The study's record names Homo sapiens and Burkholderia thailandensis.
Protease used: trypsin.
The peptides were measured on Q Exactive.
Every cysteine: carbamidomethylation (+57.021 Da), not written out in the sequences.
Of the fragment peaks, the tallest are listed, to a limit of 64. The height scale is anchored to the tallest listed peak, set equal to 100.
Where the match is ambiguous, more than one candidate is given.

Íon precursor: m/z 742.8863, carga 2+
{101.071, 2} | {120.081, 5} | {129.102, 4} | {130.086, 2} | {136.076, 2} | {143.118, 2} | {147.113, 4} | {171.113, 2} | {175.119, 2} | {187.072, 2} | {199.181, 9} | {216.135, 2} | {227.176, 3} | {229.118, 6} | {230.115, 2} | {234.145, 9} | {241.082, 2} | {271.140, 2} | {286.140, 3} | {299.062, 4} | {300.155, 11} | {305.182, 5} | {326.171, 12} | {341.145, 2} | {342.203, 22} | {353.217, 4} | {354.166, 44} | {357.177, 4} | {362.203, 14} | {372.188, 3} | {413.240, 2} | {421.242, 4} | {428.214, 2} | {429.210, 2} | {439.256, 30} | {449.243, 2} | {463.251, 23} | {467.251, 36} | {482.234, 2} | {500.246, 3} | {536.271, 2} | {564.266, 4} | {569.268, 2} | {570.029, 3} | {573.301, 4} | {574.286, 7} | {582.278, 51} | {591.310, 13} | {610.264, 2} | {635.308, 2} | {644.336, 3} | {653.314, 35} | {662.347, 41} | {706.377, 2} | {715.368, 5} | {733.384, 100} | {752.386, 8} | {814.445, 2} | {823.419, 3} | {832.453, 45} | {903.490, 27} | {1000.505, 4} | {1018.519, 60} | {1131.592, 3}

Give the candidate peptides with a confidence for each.
[Gln->pyro-Glu]-QELIDAVAAQTGASK - 99%

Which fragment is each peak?
y1+ (147.11) | y2+ (234.15) | y3+ (305.18) | y4+ (362.20) | y5+ (463.25) | y6+ (591.31) | y7+ (662.35) | y8+ (733.38) | y9+ (832.45) | y10+ (903.49) | y11+ (1018.52) | y12+ (1131.59) | b2+ (241.08) | b3+ (354.17) | b4+ (467.25) | b5+ (582.28) | b6+ (653.31) | b7+ (752.39) | b8+ (823.42) | y1-H2O+ (129.10) | y1-NH3+ (130.09) | y2-H2O+ (216.14) | y6-H2O+ (573.30) | y6-NH3+ (574.29) | y7-H2O+ (644.34) | y8-H2O+ (715.37) | y9-H2O+ (814.45) | y11-H2O+ (1000.51) | b4-H2O+ (449.24) | b5-H2O+ (564.27) | b6-H2O+ (635.31) | a3+ (326.17) | a4+ (439.26) | AV-CO internal (143.12) | AV internal (171.11) | DA internal (187.07) | LI-CO internal (199.18) | LI internal (227.18) | ID internal (229.12) | QT internal (230.12) | AAQ internal (271.14) | DAV internal (286.14) | IDA internal (300.16) | LID internal (342.20) | DAVA internal (357.18) | AAQT internal (372.19) | LIDA internal (413.24) | imm Q (101.07)

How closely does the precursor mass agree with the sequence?
Calc. m/z 742.8832, error +4.2 ppm.

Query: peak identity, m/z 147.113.
The ion y1+ gives the peak at m/z 147.113; it corresponds to the last residue (K), charge 1+.

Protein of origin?
Bacterial DNA-binding family protein (C7S16_3582, A0AAW9D5C1, Burkholderia thailandensis), residues 4 to 18.